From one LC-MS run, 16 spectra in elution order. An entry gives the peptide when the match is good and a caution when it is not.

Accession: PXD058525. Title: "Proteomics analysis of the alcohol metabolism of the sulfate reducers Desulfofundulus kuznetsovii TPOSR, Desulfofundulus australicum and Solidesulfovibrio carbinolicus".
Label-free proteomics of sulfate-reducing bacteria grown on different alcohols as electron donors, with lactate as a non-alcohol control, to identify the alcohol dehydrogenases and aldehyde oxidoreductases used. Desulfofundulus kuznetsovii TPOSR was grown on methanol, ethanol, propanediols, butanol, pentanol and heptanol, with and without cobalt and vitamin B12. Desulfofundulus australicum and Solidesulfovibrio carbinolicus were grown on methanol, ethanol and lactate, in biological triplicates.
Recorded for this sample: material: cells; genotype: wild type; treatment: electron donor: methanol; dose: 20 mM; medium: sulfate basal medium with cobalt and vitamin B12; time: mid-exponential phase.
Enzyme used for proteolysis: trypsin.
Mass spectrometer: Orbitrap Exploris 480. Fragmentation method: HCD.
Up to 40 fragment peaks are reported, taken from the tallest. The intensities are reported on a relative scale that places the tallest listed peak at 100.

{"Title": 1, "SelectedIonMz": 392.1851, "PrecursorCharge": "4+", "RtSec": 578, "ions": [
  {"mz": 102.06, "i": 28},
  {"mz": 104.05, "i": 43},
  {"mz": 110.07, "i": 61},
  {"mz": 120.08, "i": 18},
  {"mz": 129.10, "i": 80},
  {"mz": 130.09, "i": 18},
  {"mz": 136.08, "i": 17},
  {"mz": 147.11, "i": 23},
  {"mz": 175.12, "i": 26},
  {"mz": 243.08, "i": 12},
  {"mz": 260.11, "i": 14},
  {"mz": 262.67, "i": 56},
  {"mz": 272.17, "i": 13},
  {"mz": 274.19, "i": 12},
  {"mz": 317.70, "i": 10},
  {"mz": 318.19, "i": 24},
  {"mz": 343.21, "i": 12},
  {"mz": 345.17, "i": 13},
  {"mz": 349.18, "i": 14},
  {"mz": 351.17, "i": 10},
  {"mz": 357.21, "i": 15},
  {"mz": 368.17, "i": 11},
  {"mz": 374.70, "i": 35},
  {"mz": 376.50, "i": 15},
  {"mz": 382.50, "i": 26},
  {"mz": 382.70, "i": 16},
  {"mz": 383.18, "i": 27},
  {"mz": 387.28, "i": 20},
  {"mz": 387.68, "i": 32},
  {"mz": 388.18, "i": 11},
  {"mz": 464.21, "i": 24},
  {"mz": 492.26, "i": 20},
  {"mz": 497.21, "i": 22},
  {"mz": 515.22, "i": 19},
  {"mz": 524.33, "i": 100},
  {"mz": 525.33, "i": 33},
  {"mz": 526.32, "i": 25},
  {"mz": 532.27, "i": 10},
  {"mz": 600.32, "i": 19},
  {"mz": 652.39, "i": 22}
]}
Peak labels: no ion series assigned
Top candidate: unknown
Measured neutral mass: 1564.711 Da

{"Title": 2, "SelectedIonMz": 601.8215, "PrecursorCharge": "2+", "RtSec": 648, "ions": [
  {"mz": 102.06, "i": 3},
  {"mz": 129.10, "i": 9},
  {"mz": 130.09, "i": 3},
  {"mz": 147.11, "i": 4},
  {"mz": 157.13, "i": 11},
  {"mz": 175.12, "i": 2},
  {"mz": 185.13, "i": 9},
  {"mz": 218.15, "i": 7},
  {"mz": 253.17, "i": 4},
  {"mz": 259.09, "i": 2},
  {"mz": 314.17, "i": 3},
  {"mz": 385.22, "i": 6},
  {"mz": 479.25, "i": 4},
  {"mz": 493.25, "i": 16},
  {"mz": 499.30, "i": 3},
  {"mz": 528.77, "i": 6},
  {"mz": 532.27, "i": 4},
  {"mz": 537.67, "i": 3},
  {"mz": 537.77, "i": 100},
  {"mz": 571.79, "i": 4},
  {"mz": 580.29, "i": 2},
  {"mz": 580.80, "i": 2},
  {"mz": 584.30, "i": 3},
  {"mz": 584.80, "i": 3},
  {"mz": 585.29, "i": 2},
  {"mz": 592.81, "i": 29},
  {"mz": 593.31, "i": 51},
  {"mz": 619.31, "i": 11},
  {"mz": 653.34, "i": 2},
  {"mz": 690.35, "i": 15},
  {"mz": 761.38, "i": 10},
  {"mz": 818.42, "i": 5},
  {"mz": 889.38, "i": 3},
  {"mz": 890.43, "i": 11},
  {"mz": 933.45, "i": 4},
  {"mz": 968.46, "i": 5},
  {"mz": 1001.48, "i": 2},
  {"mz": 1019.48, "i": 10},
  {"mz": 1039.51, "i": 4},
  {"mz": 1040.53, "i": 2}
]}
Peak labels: 147.11 (y1 +K) | 218.15 (y2 +A) | 818.42 (y6) | 933.45 (y7 +D) | 385.22 (b3 +LRD) | 493.25 (b7++) | 528.77 (b8++ +A) | 129.10 (y1-H2O) | 130.09 (y1-NH3) | 253.17 (b2-NH3) | 653.34 (b5-NH3) | 968.46 (b7-NH3) | 1039.51 (b8-NH3) | 592.81 (prec-H2O++) | 593.31 (prec-NH3++) | 102.06 (imm. E)
Top candidate: LRDREWEAK (0.75)
Measured neutral mass: 1201.628 Da
Likely also present: ALEEAASGGEAAK [z=2] - 185.13 (b2) | 314.17 (b3) | 532.27 (y6) | 585.29 (b6) | 619.31 (y7) | 690.35 (y8) | 890.43 (y10) | 1019.48 (y11)

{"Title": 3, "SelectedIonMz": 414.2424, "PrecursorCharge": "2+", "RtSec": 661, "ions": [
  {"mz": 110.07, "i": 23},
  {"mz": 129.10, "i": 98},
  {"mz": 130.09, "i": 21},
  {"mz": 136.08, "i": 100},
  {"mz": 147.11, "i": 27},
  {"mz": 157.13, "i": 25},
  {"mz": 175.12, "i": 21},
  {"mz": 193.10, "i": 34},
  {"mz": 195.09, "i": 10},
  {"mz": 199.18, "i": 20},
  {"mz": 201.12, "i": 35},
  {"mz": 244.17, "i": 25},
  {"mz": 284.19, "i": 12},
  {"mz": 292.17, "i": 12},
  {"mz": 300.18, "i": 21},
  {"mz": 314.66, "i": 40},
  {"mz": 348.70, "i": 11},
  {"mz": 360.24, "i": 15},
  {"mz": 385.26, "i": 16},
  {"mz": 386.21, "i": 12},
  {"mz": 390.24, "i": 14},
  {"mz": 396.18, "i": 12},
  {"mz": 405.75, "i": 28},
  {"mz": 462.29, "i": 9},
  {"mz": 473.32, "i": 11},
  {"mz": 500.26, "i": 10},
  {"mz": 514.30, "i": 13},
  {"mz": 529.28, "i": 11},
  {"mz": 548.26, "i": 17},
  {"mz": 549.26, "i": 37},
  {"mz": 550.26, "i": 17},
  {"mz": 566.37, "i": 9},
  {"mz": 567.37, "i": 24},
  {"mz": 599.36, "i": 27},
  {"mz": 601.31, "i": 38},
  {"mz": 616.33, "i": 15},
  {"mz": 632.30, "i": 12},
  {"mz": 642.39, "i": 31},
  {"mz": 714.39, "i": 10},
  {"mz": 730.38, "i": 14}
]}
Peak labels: 175.12 (y1 +R) | 386.21 (y3 +NP) | 500.26 (y4 +N) | 601.31 (y5 +T) | 714.39 (y6 +L) | 348.70 (y6-H2O++) | 199.18 (a2)
Top candidate: LLTNNPR (0.90)
Mods: none; Measured neutral mass: 826.470 Da

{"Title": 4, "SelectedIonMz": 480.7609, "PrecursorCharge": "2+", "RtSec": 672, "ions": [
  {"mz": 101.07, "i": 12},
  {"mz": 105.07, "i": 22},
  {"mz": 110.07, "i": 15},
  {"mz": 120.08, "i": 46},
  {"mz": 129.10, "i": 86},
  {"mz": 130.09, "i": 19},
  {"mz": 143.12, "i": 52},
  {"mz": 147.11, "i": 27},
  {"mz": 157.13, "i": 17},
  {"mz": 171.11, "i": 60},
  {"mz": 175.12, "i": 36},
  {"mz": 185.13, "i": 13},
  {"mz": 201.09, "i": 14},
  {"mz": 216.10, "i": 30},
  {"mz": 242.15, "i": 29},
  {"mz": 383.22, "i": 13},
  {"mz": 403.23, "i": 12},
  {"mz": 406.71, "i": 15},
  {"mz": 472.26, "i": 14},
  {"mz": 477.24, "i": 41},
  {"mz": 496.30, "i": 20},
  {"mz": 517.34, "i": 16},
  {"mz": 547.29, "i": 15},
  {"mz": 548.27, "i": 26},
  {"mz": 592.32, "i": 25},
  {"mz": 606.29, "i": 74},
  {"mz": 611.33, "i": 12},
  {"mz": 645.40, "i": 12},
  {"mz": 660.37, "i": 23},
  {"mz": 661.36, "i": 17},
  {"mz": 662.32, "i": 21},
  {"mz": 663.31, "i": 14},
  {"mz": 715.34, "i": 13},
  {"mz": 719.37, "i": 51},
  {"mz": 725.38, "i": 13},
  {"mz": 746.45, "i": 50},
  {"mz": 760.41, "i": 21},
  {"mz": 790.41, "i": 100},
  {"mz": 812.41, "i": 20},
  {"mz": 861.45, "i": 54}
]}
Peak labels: 175.12 (y1 +R) | 477.24 (y4 +NST) | 606.29 (y5 +E) | 719.37 (y6 +L) | 790.41 (y7 +A) | 861.45 (y8 +A) | 171.11 (b2 +VA) | 242.15 (b3 +A) | 143.12 (a2) | 157.13 (int(AL-CO)) | 185.13 (int(AL))
Top candidate: VAALENSTR (0.98)
Mods: none; Measured neutral mass: 959.507 Da

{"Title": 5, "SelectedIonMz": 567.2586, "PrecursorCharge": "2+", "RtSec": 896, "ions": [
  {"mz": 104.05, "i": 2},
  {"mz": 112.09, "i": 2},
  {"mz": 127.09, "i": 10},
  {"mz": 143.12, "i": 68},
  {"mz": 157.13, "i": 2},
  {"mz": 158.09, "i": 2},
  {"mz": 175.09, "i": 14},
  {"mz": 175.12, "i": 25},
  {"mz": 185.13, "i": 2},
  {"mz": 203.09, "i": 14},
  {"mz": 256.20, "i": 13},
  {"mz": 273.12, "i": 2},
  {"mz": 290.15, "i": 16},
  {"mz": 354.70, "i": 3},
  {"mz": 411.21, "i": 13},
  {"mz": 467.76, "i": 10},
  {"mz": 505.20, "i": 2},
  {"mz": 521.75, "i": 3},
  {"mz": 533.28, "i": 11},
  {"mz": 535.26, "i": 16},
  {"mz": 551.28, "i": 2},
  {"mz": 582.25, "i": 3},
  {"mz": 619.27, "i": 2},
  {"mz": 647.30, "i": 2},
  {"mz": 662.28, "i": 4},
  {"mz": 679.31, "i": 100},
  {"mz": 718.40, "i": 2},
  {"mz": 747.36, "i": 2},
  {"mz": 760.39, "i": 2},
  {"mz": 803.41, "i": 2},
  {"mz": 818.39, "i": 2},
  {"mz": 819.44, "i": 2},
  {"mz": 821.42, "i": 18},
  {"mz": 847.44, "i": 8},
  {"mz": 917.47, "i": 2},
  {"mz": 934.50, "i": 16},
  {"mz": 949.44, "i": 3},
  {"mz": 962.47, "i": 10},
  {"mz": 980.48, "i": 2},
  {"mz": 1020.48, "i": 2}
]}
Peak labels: no ion series assigned
Top candidate: not identified
Measured neutral mass: 1132.503 Da

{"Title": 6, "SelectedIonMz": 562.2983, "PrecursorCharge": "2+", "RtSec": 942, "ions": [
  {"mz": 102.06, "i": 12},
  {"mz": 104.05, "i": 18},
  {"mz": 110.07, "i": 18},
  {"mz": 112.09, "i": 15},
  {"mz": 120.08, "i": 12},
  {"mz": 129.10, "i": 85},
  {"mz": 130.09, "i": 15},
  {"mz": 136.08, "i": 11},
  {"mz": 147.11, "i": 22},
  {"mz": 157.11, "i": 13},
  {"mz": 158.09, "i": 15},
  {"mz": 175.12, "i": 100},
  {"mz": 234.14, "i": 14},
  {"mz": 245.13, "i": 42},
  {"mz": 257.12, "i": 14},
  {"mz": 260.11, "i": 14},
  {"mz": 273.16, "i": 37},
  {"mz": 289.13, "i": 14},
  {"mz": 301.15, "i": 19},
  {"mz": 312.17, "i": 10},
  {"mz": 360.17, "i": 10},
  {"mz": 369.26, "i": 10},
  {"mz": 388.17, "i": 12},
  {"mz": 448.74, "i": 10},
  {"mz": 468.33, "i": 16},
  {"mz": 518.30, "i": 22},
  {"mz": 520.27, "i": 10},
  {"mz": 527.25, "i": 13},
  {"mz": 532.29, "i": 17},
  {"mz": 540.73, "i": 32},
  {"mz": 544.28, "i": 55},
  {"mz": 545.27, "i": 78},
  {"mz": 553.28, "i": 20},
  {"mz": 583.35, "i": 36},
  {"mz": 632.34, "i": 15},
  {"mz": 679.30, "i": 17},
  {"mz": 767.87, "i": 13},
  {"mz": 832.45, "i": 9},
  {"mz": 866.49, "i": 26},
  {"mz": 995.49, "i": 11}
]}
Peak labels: no ion series assigned
Top candidate: no peptide assigned
Measured neutral mass: 1122.582 Da

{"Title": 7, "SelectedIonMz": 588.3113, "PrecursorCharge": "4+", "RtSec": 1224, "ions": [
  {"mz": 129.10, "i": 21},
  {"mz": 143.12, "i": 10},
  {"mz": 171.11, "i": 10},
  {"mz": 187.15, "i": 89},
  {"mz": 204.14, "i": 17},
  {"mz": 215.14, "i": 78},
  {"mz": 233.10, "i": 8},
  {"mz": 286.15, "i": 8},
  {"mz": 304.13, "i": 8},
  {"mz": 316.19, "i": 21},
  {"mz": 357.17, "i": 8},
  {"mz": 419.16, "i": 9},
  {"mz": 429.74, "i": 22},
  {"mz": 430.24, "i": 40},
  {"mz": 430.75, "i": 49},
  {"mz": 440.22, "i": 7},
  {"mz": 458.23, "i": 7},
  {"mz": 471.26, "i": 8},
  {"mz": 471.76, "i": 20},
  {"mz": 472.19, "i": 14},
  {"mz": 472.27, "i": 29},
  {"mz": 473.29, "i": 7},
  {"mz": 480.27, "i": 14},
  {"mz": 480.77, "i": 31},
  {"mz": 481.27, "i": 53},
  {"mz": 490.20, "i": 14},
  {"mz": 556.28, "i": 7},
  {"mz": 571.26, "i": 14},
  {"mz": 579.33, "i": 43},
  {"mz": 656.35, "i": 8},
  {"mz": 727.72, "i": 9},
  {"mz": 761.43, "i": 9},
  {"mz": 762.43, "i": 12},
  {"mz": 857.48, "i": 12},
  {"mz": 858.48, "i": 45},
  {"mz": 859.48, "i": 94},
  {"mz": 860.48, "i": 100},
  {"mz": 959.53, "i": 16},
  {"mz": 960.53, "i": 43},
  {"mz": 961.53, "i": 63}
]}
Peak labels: no ion series assigned
Top candidate: no confident match
Measured neutral mass: 2349.216 Da

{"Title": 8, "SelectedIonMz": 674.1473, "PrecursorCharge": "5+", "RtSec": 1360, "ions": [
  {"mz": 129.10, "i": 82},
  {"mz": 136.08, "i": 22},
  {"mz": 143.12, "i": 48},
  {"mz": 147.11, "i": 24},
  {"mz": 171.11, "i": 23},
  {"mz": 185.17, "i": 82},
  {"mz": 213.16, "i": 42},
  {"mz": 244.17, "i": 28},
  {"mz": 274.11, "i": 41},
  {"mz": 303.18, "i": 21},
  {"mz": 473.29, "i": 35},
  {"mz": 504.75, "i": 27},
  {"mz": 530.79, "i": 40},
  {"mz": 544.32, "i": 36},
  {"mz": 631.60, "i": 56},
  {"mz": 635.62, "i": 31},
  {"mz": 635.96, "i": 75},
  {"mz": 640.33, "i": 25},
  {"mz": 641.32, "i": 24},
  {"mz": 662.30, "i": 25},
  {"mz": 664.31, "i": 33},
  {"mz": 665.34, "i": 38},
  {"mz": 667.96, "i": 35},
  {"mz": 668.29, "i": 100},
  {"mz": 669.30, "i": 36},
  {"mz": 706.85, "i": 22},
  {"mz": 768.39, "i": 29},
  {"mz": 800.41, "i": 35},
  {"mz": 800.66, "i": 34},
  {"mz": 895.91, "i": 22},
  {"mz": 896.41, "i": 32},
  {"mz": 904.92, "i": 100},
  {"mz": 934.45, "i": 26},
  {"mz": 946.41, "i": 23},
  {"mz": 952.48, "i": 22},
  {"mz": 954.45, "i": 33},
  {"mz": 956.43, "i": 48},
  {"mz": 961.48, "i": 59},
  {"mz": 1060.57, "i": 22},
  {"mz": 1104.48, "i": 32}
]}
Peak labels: no ion series assigned
Top candidate: no peptide assigned
Measured neutral mass: 3365.700 Da

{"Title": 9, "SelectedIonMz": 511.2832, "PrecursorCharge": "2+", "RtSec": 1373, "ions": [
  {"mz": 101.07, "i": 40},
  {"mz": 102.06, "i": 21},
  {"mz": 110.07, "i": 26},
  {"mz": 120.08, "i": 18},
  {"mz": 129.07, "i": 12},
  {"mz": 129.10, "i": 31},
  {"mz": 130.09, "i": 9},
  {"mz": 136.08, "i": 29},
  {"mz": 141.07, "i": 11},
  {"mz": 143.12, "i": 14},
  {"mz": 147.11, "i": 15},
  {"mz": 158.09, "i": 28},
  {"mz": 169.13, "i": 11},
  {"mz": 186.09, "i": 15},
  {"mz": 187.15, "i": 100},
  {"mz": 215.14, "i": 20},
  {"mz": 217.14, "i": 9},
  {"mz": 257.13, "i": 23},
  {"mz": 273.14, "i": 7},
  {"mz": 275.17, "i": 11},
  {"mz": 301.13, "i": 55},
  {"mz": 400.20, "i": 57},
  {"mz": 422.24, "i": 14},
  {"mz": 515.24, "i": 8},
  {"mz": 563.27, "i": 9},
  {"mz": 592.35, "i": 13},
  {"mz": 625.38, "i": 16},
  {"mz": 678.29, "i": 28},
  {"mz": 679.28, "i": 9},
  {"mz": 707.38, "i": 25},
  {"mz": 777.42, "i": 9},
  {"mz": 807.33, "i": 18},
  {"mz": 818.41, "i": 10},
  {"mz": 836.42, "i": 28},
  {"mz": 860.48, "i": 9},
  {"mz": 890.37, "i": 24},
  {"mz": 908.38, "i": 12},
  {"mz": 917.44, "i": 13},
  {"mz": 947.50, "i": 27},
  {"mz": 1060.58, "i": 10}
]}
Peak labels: no ion series assigned
Top candidate: unidentified
Measured neutral mass: 1020.552 Da

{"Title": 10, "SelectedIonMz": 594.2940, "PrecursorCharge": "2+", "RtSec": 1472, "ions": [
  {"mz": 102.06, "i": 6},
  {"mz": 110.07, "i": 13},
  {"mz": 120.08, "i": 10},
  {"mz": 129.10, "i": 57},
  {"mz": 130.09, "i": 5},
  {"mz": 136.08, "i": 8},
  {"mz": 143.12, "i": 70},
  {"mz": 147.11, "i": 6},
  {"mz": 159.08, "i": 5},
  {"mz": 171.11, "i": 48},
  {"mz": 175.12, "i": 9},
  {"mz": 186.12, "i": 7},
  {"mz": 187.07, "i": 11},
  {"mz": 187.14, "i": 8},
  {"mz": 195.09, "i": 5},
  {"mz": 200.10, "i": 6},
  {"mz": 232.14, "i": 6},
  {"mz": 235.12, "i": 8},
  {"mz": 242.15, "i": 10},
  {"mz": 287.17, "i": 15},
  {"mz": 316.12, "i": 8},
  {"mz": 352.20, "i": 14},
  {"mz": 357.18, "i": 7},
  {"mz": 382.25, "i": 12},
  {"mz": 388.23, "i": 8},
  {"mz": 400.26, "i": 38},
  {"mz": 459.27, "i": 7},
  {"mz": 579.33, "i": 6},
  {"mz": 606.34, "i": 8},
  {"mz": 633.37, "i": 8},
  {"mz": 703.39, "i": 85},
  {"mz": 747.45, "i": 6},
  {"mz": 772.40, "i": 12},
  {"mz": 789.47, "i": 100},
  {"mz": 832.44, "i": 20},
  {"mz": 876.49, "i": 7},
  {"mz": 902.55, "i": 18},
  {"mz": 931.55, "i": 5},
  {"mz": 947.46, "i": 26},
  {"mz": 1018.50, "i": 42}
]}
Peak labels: no ion series assigned
Top candidate: none found
Measured neutral mass: 1186.573 Da
Part of the spectrum fits: TGKLPIGTFVR [z=2] - 159.08 (b2) | 175.12 (y1) | 287.17 (b3) | 400.26 (b4) | 579.33 (y5) | 789.47 (y7) | 902.55 (y8)

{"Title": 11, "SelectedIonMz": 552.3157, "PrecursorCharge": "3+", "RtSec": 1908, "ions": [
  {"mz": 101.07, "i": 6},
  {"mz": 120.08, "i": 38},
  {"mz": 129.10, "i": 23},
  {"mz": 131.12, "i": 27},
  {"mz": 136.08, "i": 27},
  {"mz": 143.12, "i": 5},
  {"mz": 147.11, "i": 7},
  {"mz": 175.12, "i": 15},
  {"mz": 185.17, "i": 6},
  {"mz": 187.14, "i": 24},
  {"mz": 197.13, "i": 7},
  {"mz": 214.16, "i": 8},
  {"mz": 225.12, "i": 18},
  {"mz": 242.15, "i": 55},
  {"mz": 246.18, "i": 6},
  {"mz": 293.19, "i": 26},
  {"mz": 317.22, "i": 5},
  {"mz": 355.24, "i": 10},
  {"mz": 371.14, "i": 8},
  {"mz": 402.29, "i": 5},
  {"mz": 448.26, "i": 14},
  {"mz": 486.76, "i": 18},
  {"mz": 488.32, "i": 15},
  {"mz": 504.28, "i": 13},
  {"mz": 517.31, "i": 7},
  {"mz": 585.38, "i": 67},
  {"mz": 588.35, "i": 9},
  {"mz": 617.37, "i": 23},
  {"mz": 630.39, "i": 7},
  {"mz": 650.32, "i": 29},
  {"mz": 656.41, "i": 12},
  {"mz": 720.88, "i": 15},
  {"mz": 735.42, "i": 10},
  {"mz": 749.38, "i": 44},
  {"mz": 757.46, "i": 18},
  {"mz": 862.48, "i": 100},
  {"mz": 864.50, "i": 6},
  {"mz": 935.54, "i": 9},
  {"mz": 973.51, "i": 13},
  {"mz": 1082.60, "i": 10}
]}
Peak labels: 175.12 (y1 +R) | 488.32 (y4 +TVI) | 585.38 (y5 +P) | 293.19 (y5++) | 656.41 (y6 +A) | 757.46 (y7 +T) | 588.35 (b5) | 735.42 (b6 +F) | 120.08 (imm. F) | 136.08 (imm. Y)
Top candidate: FKVNVFYTAPTVIR (0.98)
Mods: none; Measured neutral mass: 1653.925 Da

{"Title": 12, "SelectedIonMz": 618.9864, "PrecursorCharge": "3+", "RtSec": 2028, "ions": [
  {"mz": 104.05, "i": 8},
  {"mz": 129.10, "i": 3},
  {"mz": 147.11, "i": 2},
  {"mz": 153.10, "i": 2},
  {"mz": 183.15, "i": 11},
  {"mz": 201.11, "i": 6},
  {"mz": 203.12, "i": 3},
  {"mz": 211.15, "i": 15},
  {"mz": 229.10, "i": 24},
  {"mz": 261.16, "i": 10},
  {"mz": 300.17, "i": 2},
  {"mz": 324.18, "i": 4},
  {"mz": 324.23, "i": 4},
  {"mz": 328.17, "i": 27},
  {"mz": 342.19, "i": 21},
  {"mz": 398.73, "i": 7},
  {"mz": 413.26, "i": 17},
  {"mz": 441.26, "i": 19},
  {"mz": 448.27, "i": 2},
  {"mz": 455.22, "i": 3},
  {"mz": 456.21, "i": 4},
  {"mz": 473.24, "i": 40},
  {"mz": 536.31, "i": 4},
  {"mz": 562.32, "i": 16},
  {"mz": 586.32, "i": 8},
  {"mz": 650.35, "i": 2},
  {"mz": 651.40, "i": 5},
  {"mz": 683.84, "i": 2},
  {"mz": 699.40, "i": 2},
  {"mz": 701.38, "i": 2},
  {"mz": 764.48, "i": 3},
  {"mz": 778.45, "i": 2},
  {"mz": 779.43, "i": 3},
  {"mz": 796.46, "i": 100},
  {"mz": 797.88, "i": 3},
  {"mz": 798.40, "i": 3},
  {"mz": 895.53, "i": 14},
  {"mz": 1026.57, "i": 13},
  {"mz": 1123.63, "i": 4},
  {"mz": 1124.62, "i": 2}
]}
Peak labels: no ion series assigned
Top candidate: unassigned
Measured neutral mass: 1853.937 Da
Part of the spectrum fits: LPMVPLLPDNK [z=2] - 147.11 (y1) | 211.15 (b2) | 261.16 (y2) | 342.19 (b3) | 441.26 (b4) | 473.24 (y4) | 586.32 (y5) | 699.40 (y6) | 796.46 (y7) | 895.53 (y8) | 1026.57 (y9)

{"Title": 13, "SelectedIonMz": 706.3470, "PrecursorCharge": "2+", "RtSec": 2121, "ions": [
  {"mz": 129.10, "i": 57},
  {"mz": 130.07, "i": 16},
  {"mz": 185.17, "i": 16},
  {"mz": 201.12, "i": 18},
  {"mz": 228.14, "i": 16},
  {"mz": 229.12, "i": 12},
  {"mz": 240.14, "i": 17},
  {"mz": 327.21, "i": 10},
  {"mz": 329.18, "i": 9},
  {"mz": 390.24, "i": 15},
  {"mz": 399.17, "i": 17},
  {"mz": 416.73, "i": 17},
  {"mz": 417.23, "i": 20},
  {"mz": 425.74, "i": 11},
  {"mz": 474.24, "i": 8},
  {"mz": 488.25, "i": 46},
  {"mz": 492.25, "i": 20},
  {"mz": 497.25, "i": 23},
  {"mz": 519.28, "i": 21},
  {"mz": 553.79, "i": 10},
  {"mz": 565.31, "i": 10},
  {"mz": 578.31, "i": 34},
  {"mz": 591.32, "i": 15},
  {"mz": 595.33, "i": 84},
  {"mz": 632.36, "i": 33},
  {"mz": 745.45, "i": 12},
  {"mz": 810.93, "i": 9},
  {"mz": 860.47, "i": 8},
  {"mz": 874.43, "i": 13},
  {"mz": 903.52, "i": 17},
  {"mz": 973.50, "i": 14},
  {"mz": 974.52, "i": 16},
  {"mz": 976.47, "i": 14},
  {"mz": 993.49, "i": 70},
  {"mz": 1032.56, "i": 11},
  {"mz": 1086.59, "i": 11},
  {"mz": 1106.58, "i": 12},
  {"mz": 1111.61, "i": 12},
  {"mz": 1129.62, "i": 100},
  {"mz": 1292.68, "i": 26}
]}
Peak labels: 129.10 (y1-H2O) | 240.14 (b2-H2O)
Top candidate: KEGYDVIEASDGK with an M+1 precursor (0.25); alternatively DIDTWKEMFAR (0.10)
Measured neutral mass: 1410.679 Da (M+1 peak)
Likely also present: QVRPNPWDIVAEKYPEGTILEGSVK [z=4] - 228.14 (b2) | 390.24 (y4) | 519.28 (y5) | 595.33 (b5) | 632.36 (y6) | 745.45 (y7) | 993.49 (b8) | 1032.56 (y10) | 1129.62 (y11) | 1292.68 (y12)

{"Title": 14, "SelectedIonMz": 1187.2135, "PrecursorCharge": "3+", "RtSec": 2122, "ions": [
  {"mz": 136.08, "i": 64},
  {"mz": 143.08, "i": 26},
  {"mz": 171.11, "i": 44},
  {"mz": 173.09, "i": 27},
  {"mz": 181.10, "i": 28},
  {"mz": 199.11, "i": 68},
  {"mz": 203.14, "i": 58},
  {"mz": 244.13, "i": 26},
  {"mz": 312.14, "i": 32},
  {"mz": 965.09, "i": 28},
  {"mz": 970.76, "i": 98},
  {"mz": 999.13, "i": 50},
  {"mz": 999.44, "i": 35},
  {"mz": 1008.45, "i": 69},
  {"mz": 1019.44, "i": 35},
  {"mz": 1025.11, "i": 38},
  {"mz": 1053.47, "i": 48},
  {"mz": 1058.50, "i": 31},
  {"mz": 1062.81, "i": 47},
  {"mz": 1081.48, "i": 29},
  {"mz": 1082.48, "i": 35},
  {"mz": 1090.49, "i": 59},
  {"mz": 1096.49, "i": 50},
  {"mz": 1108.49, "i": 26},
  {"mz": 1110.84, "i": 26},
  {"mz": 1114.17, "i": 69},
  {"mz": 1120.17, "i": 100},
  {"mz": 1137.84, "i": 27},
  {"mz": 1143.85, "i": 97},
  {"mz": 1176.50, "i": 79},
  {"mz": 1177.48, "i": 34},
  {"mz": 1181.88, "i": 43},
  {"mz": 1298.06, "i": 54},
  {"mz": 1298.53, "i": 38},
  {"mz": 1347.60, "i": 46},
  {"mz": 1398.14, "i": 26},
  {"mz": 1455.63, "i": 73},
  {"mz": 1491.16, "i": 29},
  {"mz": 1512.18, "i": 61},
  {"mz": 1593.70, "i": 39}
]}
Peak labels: no ion series assigned
Top candidate: no reliable match
Measured neutral mass: 3558.619 Da

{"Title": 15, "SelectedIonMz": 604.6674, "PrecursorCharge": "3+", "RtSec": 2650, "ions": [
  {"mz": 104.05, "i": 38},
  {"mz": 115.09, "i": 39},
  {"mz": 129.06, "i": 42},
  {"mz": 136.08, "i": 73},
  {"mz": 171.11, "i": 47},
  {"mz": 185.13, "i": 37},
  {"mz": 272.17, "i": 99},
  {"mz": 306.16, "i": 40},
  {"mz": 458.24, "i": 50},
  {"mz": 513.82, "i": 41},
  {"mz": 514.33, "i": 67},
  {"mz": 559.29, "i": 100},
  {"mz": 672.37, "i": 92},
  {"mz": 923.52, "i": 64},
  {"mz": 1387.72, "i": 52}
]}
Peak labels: 272.17 (y2 +PR) | 458.24 (y4 +GE) | 559.29 (y5 +T) | 672.37 (y6 +L) | 171.11 (b2 +LG) | 185.13 (int(AL)) | 104.05 (imm. M)
Top candidate: LGAGQIVGEMALLTGEPR (0.90)
Mods: none; Measured neutral mass: 1810.980 Da

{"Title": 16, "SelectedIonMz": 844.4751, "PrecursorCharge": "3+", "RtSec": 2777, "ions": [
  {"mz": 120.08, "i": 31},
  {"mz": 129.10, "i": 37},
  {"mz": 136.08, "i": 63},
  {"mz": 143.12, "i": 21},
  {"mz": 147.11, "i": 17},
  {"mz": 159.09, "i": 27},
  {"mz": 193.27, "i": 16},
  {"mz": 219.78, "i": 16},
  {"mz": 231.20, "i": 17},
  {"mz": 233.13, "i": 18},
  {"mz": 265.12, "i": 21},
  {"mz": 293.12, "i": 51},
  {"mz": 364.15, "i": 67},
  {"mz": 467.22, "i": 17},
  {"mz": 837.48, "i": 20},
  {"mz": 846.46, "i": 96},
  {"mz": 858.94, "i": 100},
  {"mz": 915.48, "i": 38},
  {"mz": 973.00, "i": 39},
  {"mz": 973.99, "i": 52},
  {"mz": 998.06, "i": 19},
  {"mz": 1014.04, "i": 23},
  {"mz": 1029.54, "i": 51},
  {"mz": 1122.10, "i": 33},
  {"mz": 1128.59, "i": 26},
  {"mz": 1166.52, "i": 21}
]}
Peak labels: no ion series assigned
Top candidate: no reliable match
Measured neutral mass: 2530.403 Da